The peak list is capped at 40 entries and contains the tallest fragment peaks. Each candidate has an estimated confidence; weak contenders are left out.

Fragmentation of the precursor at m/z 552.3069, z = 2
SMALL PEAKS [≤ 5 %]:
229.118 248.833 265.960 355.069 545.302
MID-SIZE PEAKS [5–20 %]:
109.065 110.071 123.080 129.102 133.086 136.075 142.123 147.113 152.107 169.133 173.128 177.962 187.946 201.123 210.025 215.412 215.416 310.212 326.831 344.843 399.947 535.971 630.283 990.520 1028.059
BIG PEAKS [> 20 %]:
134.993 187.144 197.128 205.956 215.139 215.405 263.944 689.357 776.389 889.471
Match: LTLSGSGNNLK (almost certain, 99%)
Modified residues: none | Molecular formula: C46H82N14O17 | Precursor mass error: +0.9 ppm | Cleavages seen: 6 of 10 | Protein: Slr1940 protein (slr1940, P74500) | Precursor neutral mass: 1102.599 Da
Explained peaks: 129.102 -> y1-H2O+; 147.113 -> y1+; 173.128 -> internal LS-CO; 187.144 -> a2+; 197.128 -> b2-H2O+; 201.123 -> internal LS; 215.139 -> b2+; 310.212 -> b3-H2O+; 545.302 -> y5+; 689.357 -> y7+; 776.389 -> y8+; 889.471 -> y9+; 990.520 -> y10+

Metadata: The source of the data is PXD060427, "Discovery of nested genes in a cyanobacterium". The sample analysed here came from Synechocystis sp. PCC 6803. Protein digestion was performed with trypsin. MS used: Q Exactive HF. Fragment peaks have been charge-reduced to 1+ wherever their charge could be determined.